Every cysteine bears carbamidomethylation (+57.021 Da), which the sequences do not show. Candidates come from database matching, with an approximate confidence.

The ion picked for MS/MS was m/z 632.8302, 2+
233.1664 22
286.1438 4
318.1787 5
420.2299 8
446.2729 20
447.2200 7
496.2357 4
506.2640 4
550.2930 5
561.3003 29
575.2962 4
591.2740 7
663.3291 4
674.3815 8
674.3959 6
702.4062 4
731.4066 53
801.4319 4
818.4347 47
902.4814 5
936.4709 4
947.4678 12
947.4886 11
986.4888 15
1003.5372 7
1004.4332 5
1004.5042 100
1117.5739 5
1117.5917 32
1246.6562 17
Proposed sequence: FLGESGIDAISR, probability 99%
PTMs: none; Molecular formula: C55H89N15O19; Theoretical neutral mass: 1263.6459 Da; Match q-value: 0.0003
Peak assignments:
233.1664 → a2
318.1787 → b3
446.2729 → y4
447.2200 → b4
550.2930 → y11-H2O^2+
561.3003 → y5
591.2740 → b6
674.3815 → y6
731.4066 → y7
818.4347 → y8
947.4886 → y9
986.4888 → y10-H2O
1004.5042 → y10
1117.5917 → y11

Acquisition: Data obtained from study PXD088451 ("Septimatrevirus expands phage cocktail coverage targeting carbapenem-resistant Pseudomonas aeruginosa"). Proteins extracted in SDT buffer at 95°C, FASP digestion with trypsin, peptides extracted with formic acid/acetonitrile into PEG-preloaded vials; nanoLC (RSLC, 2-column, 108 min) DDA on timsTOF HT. Proteins were digested with trypsin. Instrument = timsTOF HT.